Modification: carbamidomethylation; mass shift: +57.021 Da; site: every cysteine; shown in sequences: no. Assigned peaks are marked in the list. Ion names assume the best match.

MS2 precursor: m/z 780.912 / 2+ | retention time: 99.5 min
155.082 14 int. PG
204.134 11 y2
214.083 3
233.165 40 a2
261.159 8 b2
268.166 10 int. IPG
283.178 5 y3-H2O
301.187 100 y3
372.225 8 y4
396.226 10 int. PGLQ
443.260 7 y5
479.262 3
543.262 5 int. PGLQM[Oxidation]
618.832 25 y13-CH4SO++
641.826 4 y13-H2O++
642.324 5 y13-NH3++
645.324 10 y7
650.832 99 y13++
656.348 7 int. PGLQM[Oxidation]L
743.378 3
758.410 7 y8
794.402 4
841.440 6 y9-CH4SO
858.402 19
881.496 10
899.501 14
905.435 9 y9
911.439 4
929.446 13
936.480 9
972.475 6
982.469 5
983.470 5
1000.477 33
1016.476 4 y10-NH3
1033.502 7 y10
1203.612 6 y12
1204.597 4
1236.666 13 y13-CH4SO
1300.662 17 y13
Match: FIPGLQM[Oxidation]LSDAAPGK
Assignment confidence: firm
PTMs: oxidation on M7
Formula: C70H113N17O21S
Share of listed intensity explained: 76%
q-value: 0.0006
Organism: Homo sapiens
Residues the ladder does not order: F1-I2, G4-L5, S9-D10, G14-K15

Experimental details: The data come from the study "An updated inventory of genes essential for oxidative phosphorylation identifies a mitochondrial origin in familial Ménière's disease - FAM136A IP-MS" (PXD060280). The sample was sourced from Homo sapiens. The digesting enzyme was trypsin. Which instrument and fragmentation? Orbitrap Exploris 480 and HCD.